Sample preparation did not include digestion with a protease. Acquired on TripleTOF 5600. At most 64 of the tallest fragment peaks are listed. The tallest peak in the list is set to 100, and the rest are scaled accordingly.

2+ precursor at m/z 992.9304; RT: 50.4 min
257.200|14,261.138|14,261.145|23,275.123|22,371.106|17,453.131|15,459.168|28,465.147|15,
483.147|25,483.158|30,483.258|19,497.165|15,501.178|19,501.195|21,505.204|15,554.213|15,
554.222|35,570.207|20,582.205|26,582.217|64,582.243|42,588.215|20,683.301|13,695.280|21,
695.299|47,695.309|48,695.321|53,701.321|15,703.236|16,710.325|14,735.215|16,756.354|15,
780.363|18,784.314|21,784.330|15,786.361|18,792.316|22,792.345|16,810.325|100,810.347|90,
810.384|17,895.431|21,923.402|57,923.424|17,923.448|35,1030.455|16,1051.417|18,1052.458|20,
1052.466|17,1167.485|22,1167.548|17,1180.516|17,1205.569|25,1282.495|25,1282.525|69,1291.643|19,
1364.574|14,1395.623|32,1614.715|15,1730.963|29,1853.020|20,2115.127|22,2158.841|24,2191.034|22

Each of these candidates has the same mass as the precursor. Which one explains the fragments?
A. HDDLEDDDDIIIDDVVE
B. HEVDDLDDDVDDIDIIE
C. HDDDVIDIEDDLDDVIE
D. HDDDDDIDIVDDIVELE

Answer: C

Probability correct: 0.99
Peak labels:
| m/z | ion |
|---|---|
| 261.145 | y2 |
| 459.168 | int(DDLD) |
| 483.147 | b4 |
| 554.222 | a5 |
| 582.217 | b5 |
| 695.299 | b6 |
| 792.316 | b7-H2O |
| 810.325 | b7 |
| 923.402 | b8 |
| 1052.458 | b9 |
| 1167.485 | b10 |
| 1282.495 | b11 |